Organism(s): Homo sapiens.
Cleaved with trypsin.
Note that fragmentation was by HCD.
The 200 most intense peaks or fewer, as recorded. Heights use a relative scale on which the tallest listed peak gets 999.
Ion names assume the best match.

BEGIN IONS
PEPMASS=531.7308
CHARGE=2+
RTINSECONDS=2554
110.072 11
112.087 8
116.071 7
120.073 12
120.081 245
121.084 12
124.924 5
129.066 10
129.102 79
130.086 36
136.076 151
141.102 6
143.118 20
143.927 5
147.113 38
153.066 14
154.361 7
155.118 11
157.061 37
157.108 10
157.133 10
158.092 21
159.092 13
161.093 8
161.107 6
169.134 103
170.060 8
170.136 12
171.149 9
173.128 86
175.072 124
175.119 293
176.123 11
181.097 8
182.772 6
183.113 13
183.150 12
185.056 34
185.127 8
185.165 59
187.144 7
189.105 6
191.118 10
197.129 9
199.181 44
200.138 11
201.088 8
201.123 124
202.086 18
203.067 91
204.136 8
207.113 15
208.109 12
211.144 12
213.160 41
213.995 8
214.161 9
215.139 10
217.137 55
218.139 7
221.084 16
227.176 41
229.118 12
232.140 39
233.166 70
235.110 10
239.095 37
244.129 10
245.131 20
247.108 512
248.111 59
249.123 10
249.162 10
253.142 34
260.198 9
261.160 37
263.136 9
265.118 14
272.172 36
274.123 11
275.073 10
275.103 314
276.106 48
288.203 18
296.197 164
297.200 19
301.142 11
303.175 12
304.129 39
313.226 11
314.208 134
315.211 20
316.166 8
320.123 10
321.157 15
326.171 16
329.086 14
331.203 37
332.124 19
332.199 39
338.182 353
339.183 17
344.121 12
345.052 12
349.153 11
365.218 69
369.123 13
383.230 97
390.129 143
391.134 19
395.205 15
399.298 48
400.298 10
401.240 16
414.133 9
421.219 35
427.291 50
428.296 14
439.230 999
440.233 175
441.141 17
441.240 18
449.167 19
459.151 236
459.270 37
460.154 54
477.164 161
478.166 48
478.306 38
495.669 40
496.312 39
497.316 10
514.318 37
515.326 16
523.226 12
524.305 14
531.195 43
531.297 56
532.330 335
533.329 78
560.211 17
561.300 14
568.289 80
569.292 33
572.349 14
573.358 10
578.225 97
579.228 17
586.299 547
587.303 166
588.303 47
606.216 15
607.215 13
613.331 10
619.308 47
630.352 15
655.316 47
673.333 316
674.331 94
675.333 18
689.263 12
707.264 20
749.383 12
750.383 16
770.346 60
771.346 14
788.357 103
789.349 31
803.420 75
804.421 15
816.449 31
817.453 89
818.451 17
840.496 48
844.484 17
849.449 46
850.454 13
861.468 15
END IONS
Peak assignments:
  112.087 immonium R-NH3
  120.081 immonium F
  121.084 immonium F M+1
  136.076 immonium Y
  157.108 y(1)-H2O
  158.092 y(1)-NH3
  175.072 DS-CO internal
  175.119 y(1)
  176.123 y(1) M+1
  185.056 DS-H2O internal
  203.067 DS internal
  207.113 SF-CO internal
  235.110 SF internal
  247.108 a(2)
  248.111 a(2) M+1
  249.123 FT internal
  265.118 TY internal
  275.103 b(2)
  276.106 b(2) M+1
  321.157 y(2)-NH3
  338.182 y(2)
  339.183 y(2) M+1
  390.129 b(3)
  391.134 b(3) M+1
  421.219 y(3)-H2O
  439.230 y(3)
  440.233 y(3) M+1
  441.240 y(3) M+2
  449.167 a(4)
  459.151 b(4)-H2O
  460.154 b(4)-H2O M+1
  477.164 b(4)
  478.166 b(4) M+1
  568.289 y(4)-H2O
  569.292 y(4)-H2O M+1
  586.299 y(4)
  587.303 y(4) M+1
  588.303 y(4) M+2
  606.216 b(5)-H2O
  655.316 y(5)-H2O
  673.333 y(5)
  674.331 y(5) M+1
  675.333 y(5) M+2
  707.264 b(6)-H2O
  770.346 y(6)-H2O
  771.346 y(6)-H2O M+1
  788.357 y(6)
ID: (pyro)-QYDSFTYR
Chance of being right: 99%
Alternative assignments: none
Modifications: cyclisation to pyroglutamate on the N-terminus | Elemental formula: C49H63N11O16 | Monoisotopic mass: 1061.4454 Da | Precursor error: +1.5 ppm | Bond coverage: 6 of 7 | Source protein: Transmembrane emp24 domain-containing protein 3 (TMED3, Q9Y3Q3) | Residues: 84-91 | Protein's organism: Homo sapiens | Order not shown by the fragments: Q1-Y2